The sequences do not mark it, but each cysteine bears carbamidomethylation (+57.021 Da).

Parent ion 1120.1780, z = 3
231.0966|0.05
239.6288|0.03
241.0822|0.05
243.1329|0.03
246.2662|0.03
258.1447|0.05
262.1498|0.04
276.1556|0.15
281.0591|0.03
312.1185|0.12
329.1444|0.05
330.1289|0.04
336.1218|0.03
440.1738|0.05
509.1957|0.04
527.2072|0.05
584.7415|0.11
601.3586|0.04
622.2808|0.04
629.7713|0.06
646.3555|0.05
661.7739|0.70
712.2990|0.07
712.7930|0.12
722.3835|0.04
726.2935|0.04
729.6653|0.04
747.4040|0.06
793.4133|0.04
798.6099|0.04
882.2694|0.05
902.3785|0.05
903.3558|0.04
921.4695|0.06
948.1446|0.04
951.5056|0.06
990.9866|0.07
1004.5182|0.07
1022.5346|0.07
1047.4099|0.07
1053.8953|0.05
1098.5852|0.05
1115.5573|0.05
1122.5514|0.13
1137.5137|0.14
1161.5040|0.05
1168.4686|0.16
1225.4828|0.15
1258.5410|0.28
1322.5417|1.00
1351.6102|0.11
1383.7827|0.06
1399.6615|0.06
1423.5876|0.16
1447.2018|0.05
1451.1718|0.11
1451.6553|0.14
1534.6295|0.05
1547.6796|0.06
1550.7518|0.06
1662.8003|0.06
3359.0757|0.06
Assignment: EEAQSLEDLAGFKELFQTPGPSEESM(+15.99)TDEK
Confidence: very likely, 90%
Alternative assignments: nothing close
PTMs: oxidation on M26
Chemical formula: C143H220N34O57S
Measured neutral mass: 3357.512 Da
Labelled peaks: 276.1556: y2 | 726.2935: y6 | 1168.4686: y10 | 584.7415: y10(2+) | 1225.4828: y11 | 1322.5417: y12 | 661.7739: y12(2+) | 1423.5876: y13 | 712.2990: y13(2+) | 1451.1718: y26(2+) | 330.1289: b3 | 902.3785: b8 | 258.1447: y2-H2O | 1258.5410: y12-CH4SO | 629.7713: y12-CH4SO(2+) | 1534.6295: y14-NH3 | 241.0822: b2-H2O | 312.1185: b3-H2O | 440.1738: b4-H2O | 527.2072: b5-H2O | 231.0966: a2 | 243.1329: int. LE | 329.1444: int. EAQ | 336.1218: int. SM(+15.99)T

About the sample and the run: The analysed material came from Homo sapiens. Conditions of this sample: method: label-free. Digested with trypsin. Ions fragmented via HCD.